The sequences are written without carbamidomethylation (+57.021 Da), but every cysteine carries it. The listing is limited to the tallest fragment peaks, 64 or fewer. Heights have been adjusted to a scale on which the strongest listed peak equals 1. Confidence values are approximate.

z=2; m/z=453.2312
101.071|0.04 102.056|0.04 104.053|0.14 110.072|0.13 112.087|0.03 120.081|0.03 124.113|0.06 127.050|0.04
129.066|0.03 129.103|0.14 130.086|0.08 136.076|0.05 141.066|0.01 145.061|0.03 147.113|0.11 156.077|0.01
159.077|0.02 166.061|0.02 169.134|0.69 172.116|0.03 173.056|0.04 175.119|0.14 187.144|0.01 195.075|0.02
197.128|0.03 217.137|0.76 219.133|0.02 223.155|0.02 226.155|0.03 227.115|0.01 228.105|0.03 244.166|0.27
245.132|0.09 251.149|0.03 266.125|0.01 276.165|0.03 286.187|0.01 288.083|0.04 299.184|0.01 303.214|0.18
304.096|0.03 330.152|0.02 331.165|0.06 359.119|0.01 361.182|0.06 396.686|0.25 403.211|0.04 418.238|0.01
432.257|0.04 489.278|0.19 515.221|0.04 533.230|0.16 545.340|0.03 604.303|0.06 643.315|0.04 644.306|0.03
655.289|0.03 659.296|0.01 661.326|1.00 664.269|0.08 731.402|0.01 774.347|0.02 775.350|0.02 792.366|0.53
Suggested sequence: IMGDADRK (prob. 99%)
Mods: none; Elemental formula: C36H64N12O13S; Theoretical neutral mass: 904.4437 Da; Share of listed intensity explained: 61%; From protein: Nuclease EXOG, mitochondrial (EXOG, Q9Y2C4); Stretches of unproven order: none
What each peak is:
ion	m/z
y1	147.11
y2	303.21
y3	418.24
y4	489.28
y5	604.30
y6	661.33
y6++	331.17
y7	792.37
y7++	396.69
b2	245.13
y1-H2O	129.10
y1-NH3	130.09
y2-NH3	286.19
y6-H2O	643.32
y6-NH3	644.31
y7-H2O	774.35
y7-NH3	775.35
a2	217.14
int(GD-CO)	145.06
int(GD)	173.06
int(MGD)	304.10
int(GDAD)	359.12
imm(M)	104.05
imm(R-NH3)	112.09

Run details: The sample was taken from Homo sapiens. The sample: material: cell line; strain: TOV112DR. Proteolytic enzyme: trypsin. These are HCD spectra.